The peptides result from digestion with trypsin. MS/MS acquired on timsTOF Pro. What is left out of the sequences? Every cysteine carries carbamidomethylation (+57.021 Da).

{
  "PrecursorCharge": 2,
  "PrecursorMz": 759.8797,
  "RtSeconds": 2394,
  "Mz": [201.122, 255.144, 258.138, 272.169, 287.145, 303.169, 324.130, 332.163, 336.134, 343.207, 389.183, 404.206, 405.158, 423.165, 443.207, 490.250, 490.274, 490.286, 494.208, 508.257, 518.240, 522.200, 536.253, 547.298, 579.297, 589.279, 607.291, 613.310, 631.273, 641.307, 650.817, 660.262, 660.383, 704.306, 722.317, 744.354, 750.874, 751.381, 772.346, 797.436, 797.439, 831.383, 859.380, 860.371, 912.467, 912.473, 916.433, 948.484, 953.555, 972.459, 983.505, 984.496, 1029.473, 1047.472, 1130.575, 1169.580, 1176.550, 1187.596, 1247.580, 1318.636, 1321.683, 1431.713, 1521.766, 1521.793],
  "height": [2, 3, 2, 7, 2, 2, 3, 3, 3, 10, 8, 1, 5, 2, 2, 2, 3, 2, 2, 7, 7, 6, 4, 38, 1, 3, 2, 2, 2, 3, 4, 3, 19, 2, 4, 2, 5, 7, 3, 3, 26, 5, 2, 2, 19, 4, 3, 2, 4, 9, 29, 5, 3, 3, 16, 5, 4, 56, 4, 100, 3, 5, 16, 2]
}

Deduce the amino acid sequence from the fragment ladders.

The neutral mass calculated from the precursor m/z 759.8797 and charge 2+ is 1517.745 Da.

y ions in order from the C-terminus, measured from water plus a proton (19.018):
y2 272.169: +253.151 = a gap (could be P + R, in either order)
y3 343.207: +71.038 = A
y4 490.274: +147.067 = F
y5 547.298: +57.024 = G
y6 660.383: +113.085 = L/I
y7 797.439: +137.056 = H
y8 912.467: +115.028 = D
y9 983.505: +71.038 = A
y10 1130.575: +147.070 = F
y11 1187.596: +57.021 = G
y12 1318.636: +131.040 = M
y13 1431.713: +113.077 = L/I
From the end of the y ladder to the whole peptide (MH+): 87.04 = S

Here is the b series, read from the N-terminus and starting from a proton (1.007):
b2 201.122: +200.115 = a gap (could be L/I + S, or T + V, in either order)
b3 332.163: +131.041 = M
b4 389.183: +57.020 = G
b5 536.253: +147.070 = F
b6 607.291: +71.038 = A
b7 722.317: +115.026 = D
b8 859.380: +137.063 = H
b9 972.459: +113.079 = L/I
b10 1029.473: +57.014 = G
b11 1176.550: +147.077 = F
b12 1247.580: +71.030 = A
What remains between the final b ion and the whole peptide (MH+, less water)? 253.16 = a gap (could be P + R, in either order)

So far the sequence reads SLMGFADHLGFA<253.151>, with masses in place of the unread parts. Mass does not tell L from I, so L stands for either.

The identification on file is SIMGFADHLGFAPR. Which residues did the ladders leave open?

PR accounts for the 253.151 gap (calc. 253.154).
Total: 1517.745 Da calculated, 1517.745 Da from the precursor.

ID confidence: very high, 99%
Fragment assignments: 272.169 [y2 +PR]; 343.207 [y3 +A]; 490.274 [y4 +F]; 547.298 [y5 +G]; 660.383 [y6 +L]; 797.439 [y7 +H]; 912.467 [y8 +D]; 983.505 [y9 +A]; 1130.575 [y10 +F]; 1187.596 [y11 +G]; 1318.636 [y12 +M]; 1431.713 [y13 +I]; 201.122 [b2 +SI]; 332.163 [b3 +M]; 389.183 [b4 +G]; 536.253 [b5 +F]; 607.291 [b6 +A]; 722.317 [b7 +D]; 859.380 [b8 +H]; 972.459 [b9 +L]; 1029.473 [b10 +G]; 1176.550 [b11 +F]; 1247.580 [b12 +A]; 255.144 [y2-NH3]; 1169.580 [y11-H2O]; 650.817 [y12-H2O^2+]; 518.240 [b5-H2O]; 589.279 [b6-H2O]; 704.306 [b7-H2O]; 508.257 [a5]; 579.297 [a6]; 831.383 [a8]; 750.874 [precursor-H2O^2+]; 324.130 [int(ADH)]; 751.381 [precursor-H2O^2+ 13C]